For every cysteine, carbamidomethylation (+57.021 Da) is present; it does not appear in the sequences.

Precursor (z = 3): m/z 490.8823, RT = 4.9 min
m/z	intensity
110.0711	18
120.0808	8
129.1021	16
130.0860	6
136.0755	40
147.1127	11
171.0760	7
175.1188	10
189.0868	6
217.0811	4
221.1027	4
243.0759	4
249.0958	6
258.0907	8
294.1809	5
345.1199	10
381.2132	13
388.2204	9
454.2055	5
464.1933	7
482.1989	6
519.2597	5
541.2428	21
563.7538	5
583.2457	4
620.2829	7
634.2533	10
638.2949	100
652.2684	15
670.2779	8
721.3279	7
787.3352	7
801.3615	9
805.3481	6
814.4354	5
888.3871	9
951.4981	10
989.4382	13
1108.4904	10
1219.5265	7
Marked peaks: 110.0711 Imm-H | 120.0808 Imm-F | 129.1021 y1-H2O | 130.0860 y1-NH3 | 136.0755 Imm-Y | 147.1127 y1 | 189.0868 a2 | 217.0811 b2 | 258.0907 internal PC | 294.1809 y2 | 345.1199 internal PCS | 381.2132 y3 | 454.2055 a4 | 464.1933 b4-H2O | 482.1989 b4 | 541.2428 y4 | 563.7538 y9^2+ | 583.2457 b5 | 620.2829 y5-H2O | 638.2949 y5 | 652.2684 b6-H2O | 670.2779 b6 | 801.3615 y6 | 888.3871 y7 | 989.4382 y8 | 1108.4904 y9-H2O
Proposed sequence: TDQHTSYPCSFK (prob. 99%)
Theoretical neutral mass: 1469.6245 Da
Precursor error: +0.4 ppm
Share of listed intensity explained: 79%
Bond coverage: 10 of 11
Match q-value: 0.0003
Neutral mass: 1469.625 Da
Residues whose order the peaks leave open: T1-D2

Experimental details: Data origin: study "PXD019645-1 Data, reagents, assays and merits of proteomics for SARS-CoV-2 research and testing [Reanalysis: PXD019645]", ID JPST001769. Digested with trypsin. The mass spectrometer was Orbitrap Fusion Lumos.